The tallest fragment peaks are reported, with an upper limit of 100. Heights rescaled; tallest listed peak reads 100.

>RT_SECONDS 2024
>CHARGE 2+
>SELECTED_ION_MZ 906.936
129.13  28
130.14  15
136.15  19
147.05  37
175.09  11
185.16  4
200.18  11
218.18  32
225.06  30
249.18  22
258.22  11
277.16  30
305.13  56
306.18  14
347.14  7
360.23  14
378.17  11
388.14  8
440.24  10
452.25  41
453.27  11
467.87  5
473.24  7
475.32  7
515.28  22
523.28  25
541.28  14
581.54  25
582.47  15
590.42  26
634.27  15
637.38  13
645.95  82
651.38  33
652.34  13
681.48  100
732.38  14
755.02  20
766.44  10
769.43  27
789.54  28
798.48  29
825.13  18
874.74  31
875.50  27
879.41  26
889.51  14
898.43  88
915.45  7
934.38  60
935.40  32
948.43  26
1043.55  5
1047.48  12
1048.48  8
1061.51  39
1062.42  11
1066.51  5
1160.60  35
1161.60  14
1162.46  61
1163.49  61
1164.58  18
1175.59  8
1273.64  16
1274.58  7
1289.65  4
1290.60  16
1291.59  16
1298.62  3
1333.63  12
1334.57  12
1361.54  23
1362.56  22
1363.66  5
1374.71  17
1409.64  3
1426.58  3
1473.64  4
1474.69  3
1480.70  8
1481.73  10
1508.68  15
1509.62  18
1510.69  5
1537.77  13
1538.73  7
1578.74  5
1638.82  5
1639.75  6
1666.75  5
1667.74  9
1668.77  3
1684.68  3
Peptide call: SHYRQFDLDQAFSAK, probability 99%
Modifications: none
Formula: C81H117N23O25
Share of listed intensity explained: 51%
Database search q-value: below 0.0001
Peak labels:
- y1+ +K, 147.05
- y2+ +A, 218.18
- y3+ +S, 305.13
- y4+ +F, 452.25
- y5+ +A, 523.28
- y6+ +Q, 651.38
- y7+ +D, 766.44
- y8+ +L, 879.41
- y8++, 440.24
- b2+ +SH, 225.06
- b3+ +Y, 388.14
- b7+, 934.38
- b7++, 467.87
- b8+ +L, 1047.48
- b9+ +D, 1162.46
- b10+ +Q, 1290.60
- b10++, 645.95
- b11+ +A, 1361.54
- b11++, 681.48
- b12+ +F, 1508.68
- b12++, 755.02
- b13++ +S, 798.48
- b14+ +A, 1666.75
- y1-H2O+, 129.13
- y2-H2O+, 200.18
- y6-NH3+, 634.27
- b13-NH3+, 1578.74
- a3+, 360.23
- a11+, 1333.63
- a12+, 1480.70
- a14+, 1638.82
- Y immonium, 136.15
- y4+ M+1, 453.27
- y6+ M+1, 652.34
- b7+ M+1, 935.40
- b8+ M+1, 1048.48
- b11+ M+1, 1362.56

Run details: enzyme=trypsin. Mass spectrometer Orbitrap Fusion, fragmentation HCD. Expect fragment mass errors of up to 0.5 m/z.